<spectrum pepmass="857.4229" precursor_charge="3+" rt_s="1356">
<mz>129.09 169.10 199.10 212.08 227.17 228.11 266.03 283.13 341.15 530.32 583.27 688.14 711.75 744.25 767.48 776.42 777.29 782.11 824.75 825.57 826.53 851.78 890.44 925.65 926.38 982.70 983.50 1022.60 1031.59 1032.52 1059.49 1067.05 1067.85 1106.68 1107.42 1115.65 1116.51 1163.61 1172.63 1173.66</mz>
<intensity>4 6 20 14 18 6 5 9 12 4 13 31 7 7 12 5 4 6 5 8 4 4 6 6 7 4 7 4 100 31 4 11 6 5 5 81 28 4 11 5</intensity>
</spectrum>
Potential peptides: {"LLNPAPNAMDTEEDRQAEISSLR": "very likely"}
Modified residues: none; Share of listed intensity explained: 66%; Neutral mass: 2569.247 Da
Ion assignments:
mz,ion
1031.59,y18²⁺
1115.65,y20²⁺
688.14,y18³⁺
199.10,a2
227.17,b2
767.48,y13²⁺
341.15,b3
1067.05,y19²⁺
1172.63,y21²⁺
744.25,y20³⁺
711.75,y19³⁺
890.44,y15²⁺
782.11,y21³⁺
1106.68,y20-H2O²⁺
824.75,y14²⁺
530.32,y9²⁺
1059.49,y9
1022.60,y18-H2O²⁺
1163.61,y21-H2O²⁺

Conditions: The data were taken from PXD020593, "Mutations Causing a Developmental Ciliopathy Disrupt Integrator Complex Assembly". The study's record names Drosophila melanogaster and Homo sapiens. Experimental condition: strain: S2. Proteolytic enzyme: trypsin. What were the spectra measured on? Orbitrap Fusion. The fragment scans are low resolution (about ±0.5 m/z).